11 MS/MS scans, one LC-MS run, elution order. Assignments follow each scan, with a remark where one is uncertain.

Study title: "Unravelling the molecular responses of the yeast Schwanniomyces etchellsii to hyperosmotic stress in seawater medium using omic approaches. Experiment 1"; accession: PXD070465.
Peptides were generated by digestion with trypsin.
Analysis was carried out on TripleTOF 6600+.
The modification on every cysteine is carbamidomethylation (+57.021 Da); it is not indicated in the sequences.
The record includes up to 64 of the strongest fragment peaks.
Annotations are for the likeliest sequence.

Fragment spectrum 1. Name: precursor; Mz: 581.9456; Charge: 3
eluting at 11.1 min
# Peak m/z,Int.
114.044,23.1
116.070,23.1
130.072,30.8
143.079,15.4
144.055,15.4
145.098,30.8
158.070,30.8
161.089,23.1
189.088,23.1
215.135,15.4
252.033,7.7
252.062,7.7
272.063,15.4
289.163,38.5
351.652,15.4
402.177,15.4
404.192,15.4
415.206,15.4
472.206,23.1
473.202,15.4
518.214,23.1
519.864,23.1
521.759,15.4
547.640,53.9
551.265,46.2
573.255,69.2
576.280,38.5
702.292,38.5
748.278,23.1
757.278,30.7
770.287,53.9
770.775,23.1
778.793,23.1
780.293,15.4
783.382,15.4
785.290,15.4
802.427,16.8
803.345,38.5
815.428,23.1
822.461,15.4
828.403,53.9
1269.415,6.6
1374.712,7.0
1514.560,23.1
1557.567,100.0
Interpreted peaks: 351.652 [y5^2] | 402.177 [y6^2] | 472.206 [y3] | 573.255 [y4] | 702.292 [y5] | 803.345 [y6] | 828.403 [b7]
Top hit: AGQWKQELTETCHR, very likely
Molecular formula: C73H114N24O24S
Monoisotopic mass: 1742.8159 Da
Backbone bonds with an ion: 5 of 13
Precursor neutral mass: 1742.815 Da
Order not shown by the fragments: A1-E7, C12-R14

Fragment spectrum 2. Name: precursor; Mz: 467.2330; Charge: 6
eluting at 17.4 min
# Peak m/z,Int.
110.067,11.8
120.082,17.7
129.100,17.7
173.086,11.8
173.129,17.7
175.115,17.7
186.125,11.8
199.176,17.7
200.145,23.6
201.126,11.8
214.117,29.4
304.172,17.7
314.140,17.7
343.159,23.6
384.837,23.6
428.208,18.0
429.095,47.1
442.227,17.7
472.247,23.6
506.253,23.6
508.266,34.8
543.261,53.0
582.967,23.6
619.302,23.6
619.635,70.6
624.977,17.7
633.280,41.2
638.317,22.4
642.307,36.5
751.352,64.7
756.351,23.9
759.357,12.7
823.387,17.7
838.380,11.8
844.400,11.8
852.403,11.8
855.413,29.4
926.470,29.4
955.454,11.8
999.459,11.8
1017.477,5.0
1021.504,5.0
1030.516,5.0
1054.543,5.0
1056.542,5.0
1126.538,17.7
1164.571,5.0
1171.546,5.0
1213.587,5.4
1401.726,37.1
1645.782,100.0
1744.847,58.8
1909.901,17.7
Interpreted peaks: 120.082 [F immonium] | 175.115 [y1] | 186.125 [a2] | 214.117 [b2] | 343.159 [b3] | 428.208 [b8^2] | 442.227 [int. KPTD] | 506.253 [y12^3] | 619.302 [y10-NH3^2] | 624.977 [y15^3] | 633.280 [y5] | 823.387 [y13^2] | 838.380 [b8-NH3] | 855.413 [b8] | 926.470 [b9] | 1126.538 [y9] | 1401.726 [y11] | 1645.782 [y13] | 1744.847 [y14]
Top hit: VNEAKPTDAQVEDFKKEVHEAEER, very likely
Molecular formula: C119H188N34O44
Monoisotopic mass: 2797.3519 Da
Backbone bonds with an ion: 11 of 23
Precursor neutral mass: 2797.354 Da
Order not shown by the fragments: V1-N2, A4-D8, F14-K15, K16-H19, E20-E23

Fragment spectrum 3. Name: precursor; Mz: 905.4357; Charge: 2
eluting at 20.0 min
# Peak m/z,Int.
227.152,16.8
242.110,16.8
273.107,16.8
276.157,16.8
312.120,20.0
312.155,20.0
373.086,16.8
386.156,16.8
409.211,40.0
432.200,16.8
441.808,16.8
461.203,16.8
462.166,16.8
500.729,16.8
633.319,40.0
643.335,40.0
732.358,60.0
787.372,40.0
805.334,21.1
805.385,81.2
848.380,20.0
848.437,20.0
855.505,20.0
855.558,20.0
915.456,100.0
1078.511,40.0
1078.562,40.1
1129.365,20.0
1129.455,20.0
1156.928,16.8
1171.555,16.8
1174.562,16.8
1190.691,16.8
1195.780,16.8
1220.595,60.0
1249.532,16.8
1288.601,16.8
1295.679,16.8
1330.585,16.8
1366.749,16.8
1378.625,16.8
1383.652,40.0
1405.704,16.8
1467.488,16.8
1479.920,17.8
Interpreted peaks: 409.211 [b4-H2O] | 461.203 [int. PEYA] | 732.358 [b7] | 805.385 [y14^2] | 915.456 [y8] | 1078.511 [y9] | 1220.595 [y11] | 1383.652 [y12]
Top hit: SLPEYAAYQSPEGIER, very likely
Molecular formula: C80H120N20O28
Monoisotopic mass: 1808.8581 Da
Backbone bonds with an ion: 5 of 15
Precursor neutral mass: 1808.857 Da
Order not shown by the fragments: S1-L2, P3-E4, Q9-R16

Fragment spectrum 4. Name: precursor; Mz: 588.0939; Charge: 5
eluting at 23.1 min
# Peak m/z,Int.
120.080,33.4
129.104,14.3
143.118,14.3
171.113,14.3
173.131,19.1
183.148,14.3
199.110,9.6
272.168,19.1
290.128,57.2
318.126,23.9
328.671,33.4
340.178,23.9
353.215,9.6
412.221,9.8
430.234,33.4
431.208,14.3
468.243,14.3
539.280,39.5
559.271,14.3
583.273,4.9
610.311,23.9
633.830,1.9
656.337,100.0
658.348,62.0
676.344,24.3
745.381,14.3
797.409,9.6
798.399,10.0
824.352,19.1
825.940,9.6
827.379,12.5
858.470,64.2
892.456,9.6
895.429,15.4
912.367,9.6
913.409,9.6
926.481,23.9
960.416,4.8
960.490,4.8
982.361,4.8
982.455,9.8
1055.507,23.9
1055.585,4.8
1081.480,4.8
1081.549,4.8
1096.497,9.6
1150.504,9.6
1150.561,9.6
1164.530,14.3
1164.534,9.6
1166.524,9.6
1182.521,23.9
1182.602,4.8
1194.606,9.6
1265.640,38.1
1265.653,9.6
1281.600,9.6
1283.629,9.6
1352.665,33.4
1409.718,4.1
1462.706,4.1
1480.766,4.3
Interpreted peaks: 120.080 [F immonium] | 272.168 [y2] | 328.671 [y6^2] | 430.234 [y4] | 468.243 [int. PIEQ] | 539.280 [int. PIEQA] | 656.337 [y6] | 798.399 [y8] | 926.481 [y9] | 1055.507 [y10] | 1164.530 [b11-H2O] | 1182.521 [b11] | 1265.653 [y12] | 1281.600 [b12] | 1352.665 [b13]
Top hit: ASEATQHEQISVAATFPIEQAAPESAPR, very likely
Molecular formula: C126H198N36O45
Monoisotopic mass: 2935.4312 Da
Backbone bonds with an ion: 10 of 27
Precursor neutral mass: 2935.433 Da
Order not shown by the fragments: A1-S11, A14-F16, P17-I18, P23-E24, S25-A26, P27-R28

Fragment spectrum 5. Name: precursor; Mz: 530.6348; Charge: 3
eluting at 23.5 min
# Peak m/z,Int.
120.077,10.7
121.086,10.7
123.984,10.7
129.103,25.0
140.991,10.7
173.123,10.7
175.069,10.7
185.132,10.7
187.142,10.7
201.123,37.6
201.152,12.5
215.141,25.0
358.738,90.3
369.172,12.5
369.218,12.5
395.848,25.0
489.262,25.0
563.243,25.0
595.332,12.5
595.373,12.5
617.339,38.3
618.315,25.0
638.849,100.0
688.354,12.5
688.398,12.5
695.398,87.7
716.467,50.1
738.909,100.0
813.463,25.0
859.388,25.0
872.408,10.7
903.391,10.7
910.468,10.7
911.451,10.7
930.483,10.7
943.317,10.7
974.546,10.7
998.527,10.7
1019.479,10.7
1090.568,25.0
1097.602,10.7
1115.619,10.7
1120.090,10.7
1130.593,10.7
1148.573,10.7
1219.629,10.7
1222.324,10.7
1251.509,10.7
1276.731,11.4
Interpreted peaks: 129.103 [y1-H2O] | 201.123 [b2] | 489.262 [y8^2] | 595.332 [y10^2] | 595.373 [b6-H2O] | 638.849 [y11^2] | 695.398 [y12^2] | 738.909 [y13^2] | 1097.602 [b10-H2O] | 1115.619 [b10]
Top hit: LSISVLDKQMLNTK, very likely
Molecular formula: C69H124N18O22S
Monoisotopic mass: 1588.8858 Da
Backbone bonds with an ion: 6 of 13
Precursor neutral mass: 1588.883 Da
Order not shown by the fragments: V5-L6, D7-M10, L11-K14

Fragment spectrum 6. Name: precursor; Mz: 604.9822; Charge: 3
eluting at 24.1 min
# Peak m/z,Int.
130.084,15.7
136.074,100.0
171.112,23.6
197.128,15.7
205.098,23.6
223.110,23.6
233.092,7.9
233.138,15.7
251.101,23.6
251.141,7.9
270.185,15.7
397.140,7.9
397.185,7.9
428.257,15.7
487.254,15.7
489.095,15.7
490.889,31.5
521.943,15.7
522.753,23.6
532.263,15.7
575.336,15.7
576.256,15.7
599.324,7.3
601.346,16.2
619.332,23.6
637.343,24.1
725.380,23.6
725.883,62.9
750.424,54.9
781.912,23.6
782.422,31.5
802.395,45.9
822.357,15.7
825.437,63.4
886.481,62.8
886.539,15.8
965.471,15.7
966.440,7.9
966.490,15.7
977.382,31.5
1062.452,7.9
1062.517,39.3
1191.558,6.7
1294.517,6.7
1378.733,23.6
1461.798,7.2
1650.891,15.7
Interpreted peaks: 136.074 [Y immonium] | 223.110 [a2] | 233.092 [b2-H2O] | 251.101 [b2] | 428.257 [y4] | 575.336 [y5] | 725.380 [y13^2] | 781.912 [y14^2] | 825.437 [y15^2] | 886.481 [y8] | 1378.733 [y12]
Top hit: YSIANQLHPDVFPGVR, very likely
Molecular formula: C83H125N23O23
Monoisotopic mass: 1811.9319 Da
Backbone bonds with an ion: 7 of 15
Precursor neutral mass: 1811.925 Da
Order not shown by the fragments: N5-H8, P9-V11, P13-R16

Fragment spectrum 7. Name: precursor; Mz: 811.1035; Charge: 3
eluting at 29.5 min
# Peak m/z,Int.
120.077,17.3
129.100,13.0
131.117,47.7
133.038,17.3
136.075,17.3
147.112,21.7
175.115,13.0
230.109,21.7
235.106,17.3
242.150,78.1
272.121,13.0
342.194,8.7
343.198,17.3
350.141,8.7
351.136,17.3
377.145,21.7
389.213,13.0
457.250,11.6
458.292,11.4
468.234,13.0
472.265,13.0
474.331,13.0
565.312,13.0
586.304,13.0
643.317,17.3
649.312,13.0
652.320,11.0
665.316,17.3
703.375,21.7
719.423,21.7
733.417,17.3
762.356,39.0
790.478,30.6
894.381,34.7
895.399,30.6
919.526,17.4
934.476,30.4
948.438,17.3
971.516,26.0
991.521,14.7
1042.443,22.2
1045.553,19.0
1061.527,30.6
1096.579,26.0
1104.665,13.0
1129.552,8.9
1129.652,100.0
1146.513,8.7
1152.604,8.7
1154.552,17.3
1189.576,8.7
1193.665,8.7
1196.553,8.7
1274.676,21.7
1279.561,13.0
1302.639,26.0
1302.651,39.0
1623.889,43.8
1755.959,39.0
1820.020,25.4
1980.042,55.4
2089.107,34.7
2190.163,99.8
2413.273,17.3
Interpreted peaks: 147.112 [y1] | 242.150 [b2] | 343.198 [b3] | 472.265 [b4-H2O] | 474.331 [y4] | 643.317 [b10-NH3^2] | 719.423 [y7] | 790.478 [y8] | 919.526 [y9] | 971.516 [y17^2] | 1129.652 [y11] | 1189.576 [b9] | 1302.651 [b10] | 1623.889 [y15-H2O] | 1755.959 [y16] | 2089.107 [y18] | 2190.163 [y19]
Top hit: IQTFWNENRIPLEAGSTLTIK, near certain
Molecular formula: C110H175N29O33
Monoisotopic mass: 2430.2907 Da
Backbone bonds with an ion: 11 of 20
Precursor neutral mass: 2430.289 Da
Order not shown by the fragments: I1-Q2, N6-R9, P11-L12, G15-T17, L18-I20

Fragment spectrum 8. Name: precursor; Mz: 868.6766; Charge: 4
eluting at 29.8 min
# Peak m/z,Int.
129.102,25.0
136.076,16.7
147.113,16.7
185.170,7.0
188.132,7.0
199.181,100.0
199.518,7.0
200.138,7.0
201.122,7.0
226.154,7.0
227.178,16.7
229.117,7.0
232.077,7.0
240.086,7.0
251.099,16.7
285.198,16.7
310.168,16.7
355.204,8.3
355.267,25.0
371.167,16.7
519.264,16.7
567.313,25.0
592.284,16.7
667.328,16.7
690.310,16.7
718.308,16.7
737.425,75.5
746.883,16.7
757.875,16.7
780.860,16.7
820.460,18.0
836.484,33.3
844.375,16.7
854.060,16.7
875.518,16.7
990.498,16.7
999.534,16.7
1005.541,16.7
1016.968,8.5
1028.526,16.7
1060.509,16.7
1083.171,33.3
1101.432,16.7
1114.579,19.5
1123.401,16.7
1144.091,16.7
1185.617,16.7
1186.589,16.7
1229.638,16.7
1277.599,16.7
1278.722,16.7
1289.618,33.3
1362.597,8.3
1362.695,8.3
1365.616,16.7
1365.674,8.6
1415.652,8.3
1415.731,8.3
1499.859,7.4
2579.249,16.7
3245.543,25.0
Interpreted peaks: 129.102 [y1-H2O] | 136.076 [Y immonium] | 147.113 [y1] | 199.181 [a2] | 227.178 [b2] | 567.313 [y5] | 737.425 [y7] | 836.484 [y8] | 999.534 [y9] | 1114.579 [y10] | 1185.617 [y11] | 1289.618 [y23^2] | 3245.543 [y29]
Top hit: ILGVTCSYPHEVEKVCEDGIADYVGLGTVYK, very likely
Molecular formula: C154H239N37O50S2
Monoisotopic mass: 3470.6738 Da
Backbone bonds with an ion: 9 of 30
Precursor neutral mass: 3470.677 Da
Order not shown by the fragments: G3-Y8, P9-I20, G25-L26, G27-Y30

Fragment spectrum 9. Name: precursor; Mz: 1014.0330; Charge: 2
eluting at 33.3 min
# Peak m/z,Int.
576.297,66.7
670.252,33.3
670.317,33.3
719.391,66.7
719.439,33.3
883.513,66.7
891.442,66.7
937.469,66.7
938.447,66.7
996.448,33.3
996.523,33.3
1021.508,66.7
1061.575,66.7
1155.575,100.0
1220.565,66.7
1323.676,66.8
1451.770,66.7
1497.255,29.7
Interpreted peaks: 576.297 [b5] | 719.391 [y7] | 1061.575 [y11] | 1323.676 [y13] | 1451.770 [y14]
Top hit: ISDFIKFDTGALVMVTGGR, toss-up
Precursor neutral mass: 2026.051 Da

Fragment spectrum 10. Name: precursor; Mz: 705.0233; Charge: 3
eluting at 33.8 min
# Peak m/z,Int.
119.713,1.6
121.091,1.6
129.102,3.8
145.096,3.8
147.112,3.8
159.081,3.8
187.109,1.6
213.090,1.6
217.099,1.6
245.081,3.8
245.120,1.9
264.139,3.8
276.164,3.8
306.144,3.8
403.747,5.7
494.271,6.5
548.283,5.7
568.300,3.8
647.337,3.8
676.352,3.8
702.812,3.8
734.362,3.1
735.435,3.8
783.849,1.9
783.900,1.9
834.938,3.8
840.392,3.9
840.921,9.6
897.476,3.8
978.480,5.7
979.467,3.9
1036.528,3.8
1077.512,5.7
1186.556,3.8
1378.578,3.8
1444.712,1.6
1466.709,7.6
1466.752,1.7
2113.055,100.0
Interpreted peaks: 276.164 [y2] | 306.144 [b3] | 403.747 [y7^2] | 494.271 [y4] | 548.283 [b5] | 568.300 [y10^2] | 1036.528 [y9] | 1077.512 [b10] | 1466.709 [y13] | 2113.055 [precursor]
Top hit: SAFKNVSDEVDDALKAFTR, very likely
Molecular formula: C92H145N25O32
Monoisotopic mass: 2112.0487 Da
Backbone bonds with an ion: 8 of 18
Precursor neutral mass: 2112.048 Da
Order not shown by the fragments: S1-F3, K4-N5, S7-E9, A13-K15, A16-F17, T18-R19

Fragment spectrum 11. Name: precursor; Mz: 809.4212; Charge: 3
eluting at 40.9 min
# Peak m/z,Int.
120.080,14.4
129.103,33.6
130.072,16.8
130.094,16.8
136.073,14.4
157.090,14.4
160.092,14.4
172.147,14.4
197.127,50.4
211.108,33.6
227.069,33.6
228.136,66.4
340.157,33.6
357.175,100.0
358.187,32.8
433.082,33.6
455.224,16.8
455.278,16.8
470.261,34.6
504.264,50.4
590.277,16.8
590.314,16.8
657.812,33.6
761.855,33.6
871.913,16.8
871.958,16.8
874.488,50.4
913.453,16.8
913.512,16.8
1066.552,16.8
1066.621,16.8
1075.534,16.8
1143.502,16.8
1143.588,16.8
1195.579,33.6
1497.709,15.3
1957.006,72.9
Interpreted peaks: 136.073 [Y immonium] | 211.108 [b2-NH3] | 228.136 [b2] | 340.157 [b3-NH3] | 357.175 [b3] | 470.261 [b4] | 504.264 [y4] | 874.488 [y7] | 1957.006 [y15]
Top hit: LNEITLEYYNWLKEIKDEL, very likely
Molecular formula: C113H172N24O35
Monoisotopic mass: 2425.2417 Da
Backbone bonds with an ion: 5 of 18
Precursor neutral mass: 2425.242 Da
Order not shown by the fragments: L1-N2, T5-L12, K13-I15, K16-L19